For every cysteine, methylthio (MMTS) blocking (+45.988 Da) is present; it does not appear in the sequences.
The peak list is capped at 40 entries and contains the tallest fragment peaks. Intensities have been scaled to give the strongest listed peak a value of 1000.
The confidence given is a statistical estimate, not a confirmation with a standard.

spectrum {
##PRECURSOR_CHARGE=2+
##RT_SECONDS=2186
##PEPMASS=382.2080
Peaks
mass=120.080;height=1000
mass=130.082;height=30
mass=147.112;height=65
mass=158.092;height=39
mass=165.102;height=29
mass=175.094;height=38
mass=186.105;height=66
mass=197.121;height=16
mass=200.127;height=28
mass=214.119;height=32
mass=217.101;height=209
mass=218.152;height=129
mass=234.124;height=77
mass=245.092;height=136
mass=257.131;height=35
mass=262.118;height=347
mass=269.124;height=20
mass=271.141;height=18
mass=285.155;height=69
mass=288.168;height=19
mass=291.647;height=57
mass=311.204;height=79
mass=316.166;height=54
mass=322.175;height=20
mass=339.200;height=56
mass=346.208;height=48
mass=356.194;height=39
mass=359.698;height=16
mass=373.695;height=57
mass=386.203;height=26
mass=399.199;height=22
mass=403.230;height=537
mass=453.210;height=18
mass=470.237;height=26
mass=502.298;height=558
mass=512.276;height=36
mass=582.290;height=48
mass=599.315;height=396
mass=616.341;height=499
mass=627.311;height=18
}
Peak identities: [(147.112, "y1 +K"), (218.152, "y2 +A"), (346.208, "y3 +Q"), (403.230, "y4 +G"), (502.298, "y5 +V"), (616.341, "y6 +N"), (262.118, "b2 +FN"), (386.203, "y4-NH3"), (599.315, "y6-NH3"), (245.092, "b2-NH3"), (234.124, "a2"), (373.695, "parent-NH3(2+)"), (214.119, "internal NV"), (271.141, "internal NVG"), (285.155, "internal VGQ"), (356.194, "internal VGQA"), (399.199, "internal NVGQ"), (120.080, "Imm-F")]
Proposed sequence: FNVGQAK
P(correct): 0.99
Mods: none
Chemical formula: C34H54N10O10
Mass error: -1.3 ppm
Matched intensity: 81%
Bond coverage: 6 of 6
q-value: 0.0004
Order not shown by the fragments: none

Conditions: Species sampled: Paramecium triaurelia. The peptides come from proteins digested with trypsin. Instrument for these spectra: LTQ Orbitrap Elite.